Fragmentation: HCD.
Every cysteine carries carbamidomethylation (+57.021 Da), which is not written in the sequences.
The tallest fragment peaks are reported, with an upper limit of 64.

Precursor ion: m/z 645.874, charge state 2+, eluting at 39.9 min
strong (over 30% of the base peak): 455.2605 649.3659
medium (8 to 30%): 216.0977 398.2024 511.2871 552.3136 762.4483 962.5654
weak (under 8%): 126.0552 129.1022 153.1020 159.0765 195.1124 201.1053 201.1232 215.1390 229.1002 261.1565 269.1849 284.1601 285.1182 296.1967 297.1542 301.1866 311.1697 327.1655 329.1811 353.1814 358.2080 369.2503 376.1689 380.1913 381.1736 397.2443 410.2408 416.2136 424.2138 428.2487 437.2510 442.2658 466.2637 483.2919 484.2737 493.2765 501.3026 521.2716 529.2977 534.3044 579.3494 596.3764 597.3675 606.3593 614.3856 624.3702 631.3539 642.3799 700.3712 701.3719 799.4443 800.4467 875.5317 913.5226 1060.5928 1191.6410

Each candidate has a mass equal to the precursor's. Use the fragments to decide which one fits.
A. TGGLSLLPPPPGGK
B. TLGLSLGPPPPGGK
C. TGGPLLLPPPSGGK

Candidate A, TGGLSLLPPPPGGK. Ion types: b and y; matched: 14 for A, 8 for B and 3 for C.

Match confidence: near certain
Interpreted peaks: y1-H2O 129.1022 | b2 159.0765 | int. PP 195.1124 | int. LS 201.1232 | b3 216.0977 | y3 261.1565 | a4 301.1866 | b4-H2O 311.1697 | b4 329.1811 | y4 358.2080 | b5-H2O 398.2024 | b5 416.2136 | y5 455.2605 | a6 501.3026 | b6-H2O 511.2871 | b6 529.2977 | y6 552.3136 | a7 614.3856 | b7-H2O 624.3702 | b7 642.3799 | y7 649.3659 | y8 762.4483 | y9 875.5317 | y10 962.5654